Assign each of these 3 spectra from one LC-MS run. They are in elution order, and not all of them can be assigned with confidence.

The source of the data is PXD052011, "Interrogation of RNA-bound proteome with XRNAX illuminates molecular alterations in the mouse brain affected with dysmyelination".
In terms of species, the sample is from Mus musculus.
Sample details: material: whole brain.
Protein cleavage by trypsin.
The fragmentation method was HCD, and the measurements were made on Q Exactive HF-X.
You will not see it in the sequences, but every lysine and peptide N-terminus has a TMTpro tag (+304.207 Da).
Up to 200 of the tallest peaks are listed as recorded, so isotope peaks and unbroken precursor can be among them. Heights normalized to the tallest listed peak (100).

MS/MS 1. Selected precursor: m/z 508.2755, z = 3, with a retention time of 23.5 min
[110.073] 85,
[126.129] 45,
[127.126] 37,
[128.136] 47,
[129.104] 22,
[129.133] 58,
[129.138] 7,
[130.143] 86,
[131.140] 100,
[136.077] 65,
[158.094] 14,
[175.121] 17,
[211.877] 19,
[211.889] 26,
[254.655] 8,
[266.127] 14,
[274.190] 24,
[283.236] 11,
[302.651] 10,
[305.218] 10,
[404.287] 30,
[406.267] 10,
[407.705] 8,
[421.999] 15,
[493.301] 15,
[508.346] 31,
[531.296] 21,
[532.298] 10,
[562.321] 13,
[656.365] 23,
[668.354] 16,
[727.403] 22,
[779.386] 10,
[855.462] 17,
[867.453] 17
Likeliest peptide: TSYAQHQQ(deam)VR
Match confidence: 0.70
Other contenders: TSYAQHQ(deam)QVR, 0.30
Positional isomers that this scan does not fully resolve.
Precursor neutral mass: 1521.805 Da
Assigned peaks under the best match:
175.121 y1
274.190 y2
531.296 y4
668.354 y5
867.453 y7
406.267 b1
493.301 b2
656.365 b3
727.403 b4
855.462 b5
158.094 y1-NH3
779.386 y6-NH3
266.127 int. QH
110.073 Imm-H
136.077 Imm-Y
305.218 cleaved tag
126.129 tag reporter
127.126 tag reporter
128.136 tag reporter
129.133 tag reporter
129.138 tag reporter
130.143 tag reporter
131.140 tag reporter
532.298 y4 isotope

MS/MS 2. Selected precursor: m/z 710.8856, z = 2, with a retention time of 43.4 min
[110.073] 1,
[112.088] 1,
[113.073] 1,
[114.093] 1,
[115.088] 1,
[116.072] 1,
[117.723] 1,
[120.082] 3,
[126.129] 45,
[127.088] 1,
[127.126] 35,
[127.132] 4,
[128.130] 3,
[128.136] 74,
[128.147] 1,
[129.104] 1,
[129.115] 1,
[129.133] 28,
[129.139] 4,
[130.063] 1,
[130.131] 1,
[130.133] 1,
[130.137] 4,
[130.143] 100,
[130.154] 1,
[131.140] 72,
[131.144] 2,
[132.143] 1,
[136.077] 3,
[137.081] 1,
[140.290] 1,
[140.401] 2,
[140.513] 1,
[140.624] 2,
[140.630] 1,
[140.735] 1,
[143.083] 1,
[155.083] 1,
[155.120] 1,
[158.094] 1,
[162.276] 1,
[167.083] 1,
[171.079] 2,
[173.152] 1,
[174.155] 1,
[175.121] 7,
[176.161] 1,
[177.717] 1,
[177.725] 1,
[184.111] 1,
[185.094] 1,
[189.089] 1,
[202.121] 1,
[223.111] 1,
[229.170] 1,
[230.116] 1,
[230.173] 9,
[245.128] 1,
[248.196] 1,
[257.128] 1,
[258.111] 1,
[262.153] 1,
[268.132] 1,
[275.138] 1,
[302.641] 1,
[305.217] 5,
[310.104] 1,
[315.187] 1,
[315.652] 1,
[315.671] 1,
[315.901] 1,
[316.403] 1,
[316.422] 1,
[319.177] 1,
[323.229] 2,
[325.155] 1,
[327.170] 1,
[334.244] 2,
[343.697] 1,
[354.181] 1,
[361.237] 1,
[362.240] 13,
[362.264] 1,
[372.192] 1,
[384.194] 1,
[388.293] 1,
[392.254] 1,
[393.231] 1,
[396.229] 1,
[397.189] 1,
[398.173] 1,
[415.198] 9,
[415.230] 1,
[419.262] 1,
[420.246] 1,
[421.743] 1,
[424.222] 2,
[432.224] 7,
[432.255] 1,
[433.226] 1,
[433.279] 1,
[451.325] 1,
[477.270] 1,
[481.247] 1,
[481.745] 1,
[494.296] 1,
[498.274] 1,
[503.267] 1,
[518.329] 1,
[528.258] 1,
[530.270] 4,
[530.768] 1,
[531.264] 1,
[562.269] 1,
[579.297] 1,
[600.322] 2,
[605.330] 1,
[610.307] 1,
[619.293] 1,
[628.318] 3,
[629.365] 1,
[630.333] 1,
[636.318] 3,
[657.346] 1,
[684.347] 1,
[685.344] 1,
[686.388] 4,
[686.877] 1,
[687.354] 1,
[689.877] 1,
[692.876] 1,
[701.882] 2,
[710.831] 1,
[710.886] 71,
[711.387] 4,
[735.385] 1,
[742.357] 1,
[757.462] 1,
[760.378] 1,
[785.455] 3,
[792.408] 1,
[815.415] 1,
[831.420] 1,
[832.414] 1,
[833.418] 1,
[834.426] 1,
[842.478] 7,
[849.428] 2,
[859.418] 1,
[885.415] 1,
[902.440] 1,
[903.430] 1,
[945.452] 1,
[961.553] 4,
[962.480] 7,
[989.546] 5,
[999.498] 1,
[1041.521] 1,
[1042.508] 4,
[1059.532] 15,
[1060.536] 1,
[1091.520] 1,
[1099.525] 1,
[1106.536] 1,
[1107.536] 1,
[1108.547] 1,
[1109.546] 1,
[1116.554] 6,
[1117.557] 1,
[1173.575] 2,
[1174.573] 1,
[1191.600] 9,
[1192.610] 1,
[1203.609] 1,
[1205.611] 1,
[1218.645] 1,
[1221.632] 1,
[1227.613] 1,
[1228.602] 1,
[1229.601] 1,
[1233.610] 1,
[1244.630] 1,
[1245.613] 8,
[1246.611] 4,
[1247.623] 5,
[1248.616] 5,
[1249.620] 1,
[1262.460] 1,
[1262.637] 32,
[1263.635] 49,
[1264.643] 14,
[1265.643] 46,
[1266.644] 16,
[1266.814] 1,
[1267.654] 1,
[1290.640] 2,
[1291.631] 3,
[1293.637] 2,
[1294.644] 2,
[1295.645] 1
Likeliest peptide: GPP(ox)GGVGFP(ox)GSR
Match confidence: 0.75
Precursor neutral mass: 1419.757 Da
Assigned peaks:
175.121 y1
262.153 y2
319.177 y3
432.224 y4
579.297 y5
636.318 y6
735.385 y7
792.408 y8
849.428 y9
962.480 y10
1059.532 y11
530.270 y11(2+)
362.240 b1
629.365 b4
686.388 b5
785.455 b6
842.478 b7
989.546 b8
158.094 y1-NH3
245.128 y2-NH3
415.198 y4-NH3
562.269 y5-NH3
619.293 y6-NH3
831.420 y9-H2O
945.452 y10-NH3
1041.521 y11-H2O
1042.508 y11-NH3
334.244 a1
757.462 a6
961.553 a8
701.882 parent-H2O(2+)
710.886 parent(2+)
258.111 int. P(ox)GS
268.132 int. PP(ox)G
325.155 int. PP(ox)GG
327.170 int. P(ox)GGV
384.194 int. P(ox)GGVG
424.222 int. PP(ox)GGV
481.247 int. PP(ox)GGVG
531.264 int. P(ox)GGVGF
112.088 Imm-R-NH3
120.082 Imm-F
129.115 Imm-R
305.217 cleaved tag
126.129 tag reporter
127.126 tag reporter
127.132 tag reporter
128.130 tag reporter
128.136 tag reporter
129.133 tag reporter
129.139 tag reporter
130.131 tag reporter
130.133 tag reporter
130.137 tag reporter
130.143 tag reporter
131.140 tag reporter
131.144 tag reporter
132.143 tag reporter
433.226 y4 isotope
530.768 y11(2+) isotope
711.387 parent(2+) isotope
1060.536 y11 isotope

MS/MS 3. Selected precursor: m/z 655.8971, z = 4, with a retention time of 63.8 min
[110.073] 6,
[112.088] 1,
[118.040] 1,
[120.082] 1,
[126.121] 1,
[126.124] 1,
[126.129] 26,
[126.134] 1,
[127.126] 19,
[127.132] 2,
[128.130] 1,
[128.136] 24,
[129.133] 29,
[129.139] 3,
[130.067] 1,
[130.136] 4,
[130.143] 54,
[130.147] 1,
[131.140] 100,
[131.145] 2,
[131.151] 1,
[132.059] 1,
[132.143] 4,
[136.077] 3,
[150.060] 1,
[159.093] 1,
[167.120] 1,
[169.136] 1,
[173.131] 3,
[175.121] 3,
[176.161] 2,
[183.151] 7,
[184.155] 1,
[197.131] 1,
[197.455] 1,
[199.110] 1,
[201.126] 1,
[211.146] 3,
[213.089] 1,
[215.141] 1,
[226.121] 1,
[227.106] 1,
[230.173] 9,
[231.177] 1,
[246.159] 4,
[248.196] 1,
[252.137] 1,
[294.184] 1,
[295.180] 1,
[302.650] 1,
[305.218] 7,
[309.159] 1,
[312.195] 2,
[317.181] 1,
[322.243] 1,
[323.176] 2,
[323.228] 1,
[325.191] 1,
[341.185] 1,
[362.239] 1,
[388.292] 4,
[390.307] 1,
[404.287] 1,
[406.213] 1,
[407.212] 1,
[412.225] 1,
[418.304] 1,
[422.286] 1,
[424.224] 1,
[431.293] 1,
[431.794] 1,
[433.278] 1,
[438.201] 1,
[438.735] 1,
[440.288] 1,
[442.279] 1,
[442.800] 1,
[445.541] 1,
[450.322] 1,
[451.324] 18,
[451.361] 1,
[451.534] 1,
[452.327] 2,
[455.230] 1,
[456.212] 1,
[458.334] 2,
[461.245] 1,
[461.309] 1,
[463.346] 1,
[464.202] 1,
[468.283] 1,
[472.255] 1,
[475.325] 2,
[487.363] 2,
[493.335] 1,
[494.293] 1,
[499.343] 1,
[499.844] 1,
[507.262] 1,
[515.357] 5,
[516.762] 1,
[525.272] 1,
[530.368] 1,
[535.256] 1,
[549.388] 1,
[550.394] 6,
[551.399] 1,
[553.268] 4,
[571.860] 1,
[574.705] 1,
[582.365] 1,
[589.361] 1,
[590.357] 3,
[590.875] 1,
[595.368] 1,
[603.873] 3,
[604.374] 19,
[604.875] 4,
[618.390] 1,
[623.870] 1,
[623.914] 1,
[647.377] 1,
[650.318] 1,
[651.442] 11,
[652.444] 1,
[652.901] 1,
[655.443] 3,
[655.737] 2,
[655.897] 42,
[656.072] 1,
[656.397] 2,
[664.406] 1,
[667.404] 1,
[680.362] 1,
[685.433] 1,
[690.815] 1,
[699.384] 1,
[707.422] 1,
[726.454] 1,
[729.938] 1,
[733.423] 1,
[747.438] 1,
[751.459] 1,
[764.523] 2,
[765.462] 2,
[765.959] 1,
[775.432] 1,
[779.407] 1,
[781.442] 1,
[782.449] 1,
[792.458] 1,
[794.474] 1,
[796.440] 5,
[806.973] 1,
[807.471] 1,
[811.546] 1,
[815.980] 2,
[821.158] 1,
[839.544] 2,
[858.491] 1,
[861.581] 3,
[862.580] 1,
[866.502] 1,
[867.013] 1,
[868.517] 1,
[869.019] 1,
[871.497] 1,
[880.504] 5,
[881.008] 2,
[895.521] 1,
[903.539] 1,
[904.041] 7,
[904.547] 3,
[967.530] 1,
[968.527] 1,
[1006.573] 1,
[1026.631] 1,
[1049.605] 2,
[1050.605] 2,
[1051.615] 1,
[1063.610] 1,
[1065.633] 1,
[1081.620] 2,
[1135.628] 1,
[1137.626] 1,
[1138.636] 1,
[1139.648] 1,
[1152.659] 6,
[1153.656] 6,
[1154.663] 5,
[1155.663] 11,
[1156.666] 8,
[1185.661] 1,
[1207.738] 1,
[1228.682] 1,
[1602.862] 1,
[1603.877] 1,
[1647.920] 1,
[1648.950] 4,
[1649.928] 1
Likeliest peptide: GLN(deam)GQKPPGATEPITVK
Match confidence: 0.99
Calculated monoisotopic mass: 2619.5417 Da
Precursor mass error: +6.7 ppm
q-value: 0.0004
From protein: ELAV-like protein 2 (Elavl2, Q60899)
Taxon: Mus musculus
Precursor neutral mass: 2619.559 Da
Residues the ladder does not order: P8-G9
Assigned peaks:
451.324 y1
550.394 y2
651.442 y3
764.523 y4
861.581 y5
431.293 y5(2+)
707.422 y11(2+)
362.239 b1
475.325 b2
590.357 b3
647.377 b4
775.432 b5
1207.738 b6
604.374 b6(2+)
652.901 b7(2+)
729.938 b9(2+)
765.462 b10(2+)
815.980 b11(2+)
880.504 b12(2+)
422.286 y5-H2O(2+)
595.368 b6-H2O(2+)
806.973 b11-H2O(2+)
807.471 b11-NH3(2+)
871.497 b12-H2O(2+)
747.438 a5
655.897 parent(4+)
226.121 int. PGA
252.137 int. PPG
294.184 int. PIT-H2O
312.195 int. PIT
323.176 int. PPGA
424.224 int. PPGAT
456.212 int. PGATE
553.268 int. PPGATE
733.423 int. N(deam)GQK
305.218 cleaved tag
126.121 tag reporter
126.124 tag reporter
126.129 tag reporter
126.134 tag reporter
127.126 tag reporter
127.132 tag reporter
128.130 tag reporter
128.136 tag reporter
129.133 tag reporter
129.139 tag reporter
130.136 tag reporter
130.143 tag reporter
130.147 tag reporter
131.140 tag reporter
131.145 tag reporter
131.151 tag reporter
132.143 tag reporter
431.794 y5(2+) isotope
452.327 y1 isotope
551.399 y2 isotope
604.875 b6(2+) isotope
652.444 y3 isotope
765.959 b10(2+) isotope
862.580 y5 isotope
881.008 b12(2+) isotope